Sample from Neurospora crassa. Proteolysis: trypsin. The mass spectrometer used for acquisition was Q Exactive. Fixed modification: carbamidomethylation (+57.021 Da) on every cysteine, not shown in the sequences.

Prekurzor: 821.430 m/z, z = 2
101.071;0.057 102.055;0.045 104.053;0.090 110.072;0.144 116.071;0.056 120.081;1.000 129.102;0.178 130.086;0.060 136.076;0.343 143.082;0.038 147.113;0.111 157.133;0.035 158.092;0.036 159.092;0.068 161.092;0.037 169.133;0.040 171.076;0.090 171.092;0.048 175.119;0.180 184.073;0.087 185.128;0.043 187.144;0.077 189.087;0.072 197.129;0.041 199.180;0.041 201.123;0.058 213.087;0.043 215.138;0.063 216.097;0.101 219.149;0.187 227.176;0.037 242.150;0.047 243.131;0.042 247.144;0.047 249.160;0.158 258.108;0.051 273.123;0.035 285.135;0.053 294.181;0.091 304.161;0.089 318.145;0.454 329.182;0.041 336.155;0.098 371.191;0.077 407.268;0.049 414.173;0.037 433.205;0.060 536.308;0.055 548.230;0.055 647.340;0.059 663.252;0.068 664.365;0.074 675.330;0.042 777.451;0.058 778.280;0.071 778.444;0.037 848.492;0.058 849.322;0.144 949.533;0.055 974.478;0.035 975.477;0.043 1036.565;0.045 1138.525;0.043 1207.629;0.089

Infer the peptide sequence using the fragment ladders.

At charge 2+, a precursor m/z of 821.430 gives a neutral mass of 1640.845 Da.

y ladder, starting at 19.018 for water plus a proton, read from the C-terminus:
y1 147.113: +128.095 = K
y2 294.181: +147.068 = F
y3 407.268: +113.087 = L/I
y4 536.308: +129.040 = E
y5 664.365: +128.057 = Q
y6 777.451: +113.086 = L/I
y7 848.492: +71.041 = A
y8 949.533: +101.041 = T
y9 1036.565: +87.032 = S
y11 1207.629: +171.064 = a gap, perhaps G + N
Difference between MH+ and the last y ion: 434.22 = residues left unassigned

b series, N-terminal end first, starting from the mass of a proton (1.007):
b2 189.087: +188.080 = a gap, perhaps G + M, or S + T
b3 336.155: +147.068 = F

Given the precursor mass, the b ion at 336.155 and the y ion at 1207.629 break bonds that are 99.08 apart: V

Sequence with mass gaps: <gap 188.080>FV<gap 171.064>STALQELFK. Read L as L or I.

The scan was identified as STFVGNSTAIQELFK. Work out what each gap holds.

188.080: ST, 188.080 by calculation
171.064: GN, 171.064 by calculation
Total: 1640.841 Da calculated, 1640.845 Da from the precursor.

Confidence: 99%
Assignments: [(147.11, "y1"), (294.18, "y2"), (407.27, "y3"), (536.31, "y4"), (664.37, "y5"), (777.45, "y6"), (848.49, "y7"), (949.53, "y8"), (1036.57, "y9"), (1207.63, "y11"), (189.09, "b2"), (336.16, "b3"), (129.10, "y1-H2O"), (130.09, "y1-NH3"), (647.34, "y5-NH3"), (171.08, "b2-H2O"), (318.15, "b3-H2O"), (161.09, "a2"), (157.13, "AI-CO internal"), (185.13, "AI internal"), (219.15, "FV-CO internal"), (242.15, "IQ internal"), (247.14, "FV internal"), (258.11, "QE internal"), (371.19, "IQE internal"), (101.07, "immonium Q"), (102.06, "immonium E"), (120.08, "immonium F")]